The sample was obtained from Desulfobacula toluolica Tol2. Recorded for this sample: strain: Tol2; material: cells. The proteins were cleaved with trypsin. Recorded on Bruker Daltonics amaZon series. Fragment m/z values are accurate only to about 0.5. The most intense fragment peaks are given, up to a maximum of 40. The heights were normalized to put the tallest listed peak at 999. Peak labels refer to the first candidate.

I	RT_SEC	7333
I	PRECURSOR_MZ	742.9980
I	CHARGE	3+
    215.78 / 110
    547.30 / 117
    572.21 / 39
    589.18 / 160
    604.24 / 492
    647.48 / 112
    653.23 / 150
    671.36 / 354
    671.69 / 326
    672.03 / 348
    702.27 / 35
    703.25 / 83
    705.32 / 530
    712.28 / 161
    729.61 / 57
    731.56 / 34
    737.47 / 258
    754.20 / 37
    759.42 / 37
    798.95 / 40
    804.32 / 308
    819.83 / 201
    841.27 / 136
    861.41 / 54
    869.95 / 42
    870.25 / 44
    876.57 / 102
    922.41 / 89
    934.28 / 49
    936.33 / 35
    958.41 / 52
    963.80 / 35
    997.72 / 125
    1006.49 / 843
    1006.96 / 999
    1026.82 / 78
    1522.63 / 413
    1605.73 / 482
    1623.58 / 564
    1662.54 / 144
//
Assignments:
y16(2+)	1006.96
b13	1623.58
y6	705.32
y5	604.24
b13-H2O	1605.73
b12	1522.63
y16(3+)	671.36
y7	804.32
y13(2+)	819.83
b11(2+)	712.28
b5 or y10(2+)	589.18
y11(2+)	653.23
b14(2+)	841.27
y16-H2O(2+) or y16-NH3(2+)	997.72
y4	547.30
b10(2+)	647.48
y14(2+)	876.57
b7	922.41
b11-H2O(2+)	703.25
b17(2+)	1026.82
y15(2+)	958.41
b5-NH3	572.21
Peptide: TNPYIFWKEDEVTGGWER (prob. 99%)
Formula: C103H143N25O31
Bonds covered: 11 of 17
From protein: DsrA: sulfite reductase, dissimilatory-type, subunit alpha (dsrA, K0ND70)
Residues: 413-430
Organism: Desulfobacula toluolica
Observed mass: 2225.972 Da